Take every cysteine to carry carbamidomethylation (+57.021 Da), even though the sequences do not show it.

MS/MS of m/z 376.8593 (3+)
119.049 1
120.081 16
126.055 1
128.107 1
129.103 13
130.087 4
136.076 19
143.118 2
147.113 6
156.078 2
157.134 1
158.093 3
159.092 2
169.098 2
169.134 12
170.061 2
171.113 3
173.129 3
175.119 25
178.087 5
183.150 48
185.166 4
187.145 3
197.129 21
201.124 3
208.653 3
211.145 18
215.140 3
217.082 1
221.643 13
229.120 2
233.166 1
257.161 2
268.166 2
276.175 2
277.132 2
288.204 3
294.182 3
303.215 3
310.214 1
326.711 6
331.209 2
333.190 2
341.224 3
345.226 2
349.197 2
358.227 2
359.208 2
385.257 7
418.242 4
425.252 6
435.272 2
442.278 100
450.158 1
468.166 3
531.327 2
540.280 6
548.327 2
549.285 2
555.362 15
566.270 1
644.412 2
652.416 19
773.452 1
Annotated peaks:
175.119  y1
288.204  y2
385.257  y3
331.209  y5 2+
468.166  b4
158.093  y1-NH3
450.158  b4-H2O
136.076  imm Y
Ranked matches:
- (+42.01)-ACHGIYPLR, 0.40
- anything else, 0.60
Measured neutral mass: 1127.556 Da

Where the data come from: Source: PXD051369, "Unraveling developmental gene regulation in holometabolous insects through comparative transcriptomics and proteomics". Sampled organism(s): Bombyx mori. Sample conditions: material: whole animal; time: pupa, day 3 post-pupation; stage: pupa. The digestion used trypsin. Setup: Orbitrap Exploris 480, HCD.